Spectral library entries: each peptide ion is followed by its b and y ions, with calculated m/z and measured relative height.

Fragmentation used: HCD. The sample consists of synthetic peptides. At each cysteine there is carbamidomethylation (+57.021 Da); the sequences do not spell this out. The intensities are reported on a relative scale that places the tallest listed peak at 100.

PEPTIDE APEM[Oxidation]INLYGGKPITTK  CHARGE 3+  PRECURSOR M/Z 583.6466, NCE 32
147.113	19	y1
169.097	21	b2
175.108	1	y3 2+
248.160	14	y2
280.176	6	y5 2+
298.140	8	b3
344.224	2	y6 2+
349.208	18	y3
372.734	4	y7 2+
401.245	20	y8 2+
445.175	10	b4
462.292	3	y4
482.777	25	y9 2+
539.319	16	y10 2+
558.259	9	b5
559.345	92	y5
596.340	18	y11 2+
644.324	2	b12 2+
652.882	16	y12 2+
672.302	32	b6
700.866	1	b13 2+
726.400	17	y13 2+
744.461	14	y7
785.386	26	b7
790.921	24	y14 2+
801.483	100	y8
839.448	6	y15 2+
948.450	2	b8
964.546	39	y9
1005.471	1	b9
1062.492	2	b10
1077.630	8	y10
1190.587	1	b11
1191.673	9	y11
1304.757	2	y12

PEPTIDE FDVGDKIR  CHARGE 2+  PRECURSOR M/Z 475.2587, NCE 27
175.119	6	y1
263.103	44	b2
266.166	1	y4 2+
288.203	3	y2
294.677	5	y5 2+
344.211	100	y6 2+
362.171	5	b3
401.725	34	y7 2+
416.298	13	y3
419.193	1	b4
531.325	7	y4
534.219	2	b5
588.346	59	y5
662.314	1	b6
687.415	35	y6
775.398	2	b7
802.442	16	y7

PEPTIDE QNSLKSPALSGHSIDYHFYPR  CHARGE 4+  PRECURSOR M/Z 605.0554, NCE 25
175.119	1	y1
243.109	5	b2
272.172	4	y2
330.141	2	b3
360.185	8	y5 2+
413.725	2	b8 2+
435.235	10	y3
441.716	100	y6 2+
443.225	4	b4
445.547	6	y10 3+
464.555	5	y11 3+
470.267	3	b9 2+
493.565	9	y12 3+
531.260	4	y13 3+
555.772	2	y8 2+
571.320	1	b5
582.303	31	y4
587.290	7	y15 3+
599.288	13	y9 2+
610.823	3	b12 2+
612.639	6	b17 3+
616.301	9	y16 3+
654.339	3	b13 2+
658.352	5	b6
658.999	7	y17 3+
661.662	2	b18 3+
667.817	9	y10 2+
696.328	12	y11 2+
696.694	4	y18 3+
719.362	1	y5
725.704	13	y19 3+
739.844	22	y12 2+
763.719	4	y20 3+
768.394	46	b15 2+
796.386	7	y13 2+
826.442	4	b8
849.926	6	b16 2+
880.431	4	y15 2+
923.947	4	y16 2+
939.526	2	b9
1083.579	3	b11

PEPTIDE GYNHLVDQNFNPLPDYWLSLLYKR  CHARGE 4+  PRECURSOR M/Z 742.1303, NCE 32
175.119	26	y1
303.214	5	y2
466.277	7	y3
472.194	5	b4
485.266	4	y11 3+
521.241	12	b9 2+
555.312	4	y13 3+
579.361	9	y4
585.278	13	b5
594.775	7	b10 2+
678.869	7	y10 2+
684.346	22	b6
727.396	100	y11 2+
779.477	19	y6
783.938	17	y12 2+
794.414	5	y19 3+
799.373	14	b7
832.464	33	y13 2+
889.485	16	y14 2+
927.432	18	b8
1041.475	14	b9
1078.641	9	y8
1188.543	7	b10
1453.784	21	y11

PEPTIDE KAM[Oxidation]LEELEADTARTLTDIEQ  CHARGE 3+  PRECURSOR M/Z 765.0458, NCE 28
147.076	100	y1
276.119	18	y2
389.203	3	y3
460.259	1	b4
480.739	2	b8 2+
504.230	1	y4
589.301	3	b5
605.278	3	y5
624.295	2	b11 2+
718.344	4	b6
737.864	7	b13 2+
788.388	6	b14 2+
788.397	6	y14 2+
831.428	9	b7
844.930	18	b15 2+
895.454	12	b16 2+
952.967	85	b17 2+
960.471	5	b8
975.511	1	y8
1009.509	59	b18 2+
1031.508	2	b9
1046.548	1	y9
1074.031	79	b19 2+
1146.535	3	b10